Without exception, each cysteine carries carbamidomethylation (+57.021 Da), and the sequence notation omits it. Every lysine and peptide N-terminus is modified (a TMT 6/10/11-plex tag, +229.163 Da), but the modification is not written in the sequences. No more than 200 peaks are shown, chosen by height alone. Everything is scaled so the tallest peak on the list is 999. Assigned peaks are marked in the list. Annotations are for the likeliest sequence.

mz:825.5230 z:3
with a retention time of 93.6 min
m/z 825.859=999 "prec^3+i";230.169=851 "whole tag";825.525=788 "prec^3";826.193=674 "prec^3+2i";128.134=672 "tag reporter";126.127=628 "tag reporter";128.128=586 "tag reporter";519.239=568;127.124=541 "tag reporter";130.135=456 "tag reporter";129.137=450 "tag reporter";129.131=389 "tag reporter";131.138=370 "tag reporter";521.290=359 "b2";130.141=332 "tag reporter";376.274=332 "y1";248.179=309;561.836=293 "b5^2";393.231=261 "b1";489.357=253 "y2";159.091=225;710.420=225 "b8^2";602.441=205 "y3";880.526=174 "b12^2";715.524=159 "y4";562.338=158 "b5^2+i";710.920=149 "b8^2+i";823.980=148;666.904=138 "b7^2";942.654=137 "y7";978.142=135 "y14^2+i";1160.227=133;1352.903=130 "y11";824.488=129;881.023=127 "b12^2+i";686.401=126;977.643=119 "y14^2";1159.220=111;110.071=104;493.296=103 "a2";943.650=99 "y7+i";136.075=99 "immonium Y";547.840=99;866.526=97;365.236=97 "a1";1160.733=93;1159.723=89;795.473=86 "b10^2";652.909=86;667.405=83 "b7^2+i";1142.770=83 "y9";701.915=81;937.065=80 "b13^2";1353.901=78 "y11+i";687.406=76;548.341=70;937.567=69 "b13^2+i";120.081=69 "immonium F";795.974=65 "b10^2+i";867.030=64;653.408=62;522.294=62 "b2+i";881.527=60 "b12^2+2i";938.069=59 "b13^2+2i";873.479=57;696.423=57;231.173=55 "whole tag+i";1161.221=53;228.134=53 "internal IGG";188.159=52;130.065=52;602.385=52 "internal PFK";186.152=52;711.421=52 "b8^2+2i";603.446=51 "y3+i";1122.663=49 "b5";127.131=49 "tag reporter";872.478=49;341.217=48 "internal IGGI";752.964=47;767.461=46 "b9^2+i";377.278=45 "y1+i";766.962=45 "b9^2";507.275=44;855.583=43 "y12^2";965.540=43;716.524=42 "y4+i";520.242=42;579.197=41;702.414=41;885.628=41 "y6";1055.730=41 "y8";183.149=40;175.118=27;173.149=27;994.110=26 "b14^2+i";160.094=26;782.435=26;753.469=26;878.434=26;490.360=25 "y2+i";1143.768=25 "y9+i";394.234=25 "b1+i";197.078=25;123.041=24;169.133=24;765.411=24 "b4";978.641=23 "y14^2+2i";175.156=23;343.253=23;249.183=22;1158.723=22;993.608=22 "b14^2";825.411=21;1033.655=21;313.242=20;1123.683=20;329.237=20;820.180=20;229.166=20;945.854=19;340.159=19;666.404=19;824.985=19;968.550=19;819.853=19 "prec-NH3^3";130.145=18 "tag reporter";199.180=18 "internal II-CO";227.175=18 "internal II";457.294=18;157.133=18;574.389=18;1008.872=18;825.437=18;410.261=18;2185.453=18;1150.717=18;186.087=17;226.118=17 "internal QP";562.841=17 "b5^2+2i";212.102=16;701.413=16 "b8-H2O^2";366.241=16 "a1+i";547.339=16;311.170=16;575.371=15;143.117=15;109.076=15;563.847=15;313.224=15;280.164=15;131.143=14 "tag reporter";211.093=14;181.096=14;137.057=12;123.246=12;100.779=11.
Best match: YQPFKPLSIGGIIILK 0.99
Mass error: -7.0 ppm; Intensity explained: 76%; Measured neutral mass: 2473.547 Da

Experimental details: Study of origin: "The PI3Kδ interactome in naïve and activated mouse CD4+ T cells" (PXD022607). The material is from Mus musculus. Experimental condition: material: CD4+ T cell blasts; extract: streptavidin affinity purification; mixed: p110δ-AviTag vs control pull-down, unstimulated vs TCR-stimulated. The protease used was trypsin. Spectra were acquired by HCD fragmentation; the instrument was Q Exactive Plus.